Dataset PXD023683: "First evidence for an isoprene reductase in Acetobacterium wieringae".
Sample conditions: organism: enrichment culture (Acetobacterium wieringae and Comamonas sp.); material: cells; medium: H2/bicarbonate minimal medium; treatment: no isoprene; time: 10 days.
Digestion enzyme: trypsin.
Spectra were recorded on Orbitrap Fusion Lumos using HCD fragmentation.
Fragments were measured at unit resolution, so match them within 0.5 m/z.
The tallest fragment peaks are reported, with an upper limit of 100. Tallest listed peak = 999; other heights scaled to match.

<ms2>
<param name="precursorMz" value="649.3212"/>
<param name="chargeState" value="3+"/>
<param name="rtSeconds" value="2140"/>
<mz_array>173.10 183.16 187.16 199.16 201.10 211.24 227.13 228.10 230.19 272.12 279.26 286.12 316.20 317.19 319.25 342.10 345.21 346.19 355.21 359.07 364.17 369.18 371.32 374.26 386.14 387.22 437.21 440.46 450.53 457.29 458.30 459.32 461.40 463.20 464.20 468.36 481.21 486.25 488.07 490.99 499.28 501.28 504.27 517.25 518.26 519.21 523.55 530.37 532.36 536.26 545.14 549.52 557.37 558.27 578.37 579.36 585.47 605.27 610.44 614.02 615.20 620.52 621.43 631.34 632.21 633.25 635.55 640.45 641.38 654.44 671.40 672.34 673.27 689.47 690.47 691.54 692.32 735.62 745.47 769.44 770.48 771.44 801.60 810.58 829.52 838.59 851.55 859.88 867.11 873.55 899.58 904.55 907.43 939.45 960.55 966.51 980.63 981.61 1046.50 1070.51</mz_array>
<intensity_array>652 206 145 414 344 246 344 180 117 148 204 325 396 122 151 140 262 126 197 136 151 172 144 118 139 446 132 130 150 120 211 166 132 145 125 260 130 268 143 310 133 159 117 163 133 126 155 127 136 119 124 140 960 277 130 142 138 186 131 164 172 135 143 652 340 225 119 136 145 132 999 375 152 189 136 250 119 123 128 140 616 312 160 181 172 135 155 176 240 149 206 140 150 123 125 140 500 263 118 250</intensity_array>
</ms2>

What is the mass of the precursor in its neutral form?
1944.942 Da; that is (m/z − 1.00728) times 3.

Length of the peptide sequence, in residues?
It has 18 residues.

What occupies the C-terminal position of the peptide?
Arginine, i.e. R.

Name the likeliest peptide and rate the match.
SIDAVYDSDPLVNPDAVR
ID confidence: very high

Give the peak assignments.
173.10 a2 or y3++
183.16 b2-H2O
201.10 b2
316.20 b3
345.21 y3
369.18 b4-H2O
387.22 b4
486.25 b5
490.99 y9++
532.36 b10++
557.37 y5
558.27 y5 M+1
631.34 b6-H2O
632.21 b6-H2O M+1
671.40 y6
672.34 y6 M+1
770.48 y7
771.44 y7 M+1
801.60 b15++
873.55 y16++
966.51 b9
980.63 y9
981.61 y9 M+1

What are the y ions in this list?
y3, y5, y6, y7, y9 and y16.

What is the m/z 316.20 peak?
The identity of the m/z 316.20 peak is b3: the first 3 residues (SID), charge 1+.

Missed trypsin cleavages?
No missed sites.